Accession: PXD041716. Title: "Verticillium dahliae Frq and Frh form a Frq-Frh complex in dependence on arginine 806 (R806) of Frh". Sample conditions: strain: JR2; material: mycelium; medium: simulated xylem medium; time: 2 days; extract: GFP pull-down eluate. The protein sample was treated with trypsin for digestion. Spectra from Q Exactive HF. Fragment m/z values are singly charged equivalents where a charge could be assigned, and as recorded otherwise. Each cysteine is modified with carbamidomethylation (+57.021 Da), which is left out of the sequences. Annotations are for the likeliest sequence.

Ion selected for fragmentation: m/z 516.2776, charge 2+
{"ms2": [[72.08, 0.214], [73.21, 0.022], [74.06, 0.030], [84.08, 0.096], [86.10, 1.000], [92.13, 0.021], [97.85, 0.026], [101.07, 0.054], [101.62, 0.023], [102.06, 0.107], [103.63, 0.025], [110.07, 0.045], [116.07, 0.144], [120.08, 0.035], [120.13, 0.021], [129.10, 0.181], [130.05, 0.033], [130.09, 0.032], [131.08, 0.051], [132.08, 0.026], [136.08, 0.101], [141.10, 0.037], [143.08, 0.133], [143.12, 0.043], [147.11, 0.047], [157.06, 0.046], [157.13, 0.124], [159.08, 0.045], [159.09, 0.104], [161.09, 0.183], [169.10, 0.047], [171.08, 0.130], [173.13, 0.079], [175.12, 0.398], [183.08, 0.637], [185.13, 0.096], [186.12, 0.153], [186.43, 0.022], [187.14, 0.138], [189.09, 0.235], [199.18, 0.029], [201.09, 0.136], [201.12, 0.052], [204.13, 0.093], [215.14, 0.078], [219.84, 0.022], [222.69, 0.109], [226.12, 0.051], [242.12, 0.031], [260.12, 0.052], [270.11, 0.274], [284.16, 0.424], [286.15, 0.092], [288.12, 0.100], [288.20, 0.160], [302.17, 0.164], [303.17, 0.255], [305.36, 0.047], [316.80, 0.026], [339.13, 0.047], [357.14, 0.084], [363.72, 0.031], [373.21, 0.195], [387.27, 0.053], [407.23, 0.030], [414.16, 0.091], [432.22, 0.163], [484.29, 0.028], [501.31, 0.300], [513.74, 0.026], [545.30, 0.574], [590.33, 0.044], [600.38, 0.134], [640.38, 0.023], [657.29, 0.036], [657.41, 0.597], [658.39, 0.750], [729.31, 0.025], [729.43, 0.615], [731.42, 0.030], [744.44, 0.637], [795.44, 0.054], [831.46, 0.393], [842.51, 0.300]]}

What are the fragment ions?
175.12 y1, 288.20 y2, 387.27 y3, 501.31 y4, 600.38 y5, 657.41 y6, 744.44 y7, 831.46 y8, 130.05 b1, 201.09 b2, 288.12 b3, 484.29 y4-NH3, 640.38 y6-NH3, 363.72 y7-H2O++, 407.23 y8-H2O++, 183.08 b2-H2O, 270.11 b3-H2O, 357.14 b4-H2O, 414.16 b5-H2O, 102.06 a1, 260.12 a3, 131.08 int. AS-CO, 159.08 int. AS, 72.08 immonium V, 86.10 immonium L/I

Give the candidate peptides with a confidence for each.
1. (ac)-SASSGVNVLR	99%

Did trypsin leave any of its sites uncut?
No missed sites.

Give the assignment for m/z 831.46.
That peak, m/z 831.46, is y8: the last 8 residues (SSGVNVLR), charge 1+.

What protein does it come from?
ATP synthase F(0) complex subunit e, mitochondrial (BJF96_g7834, A0A2J8CSN9), residues 2 to 11.

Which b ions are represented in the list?
b1, b2 and b3.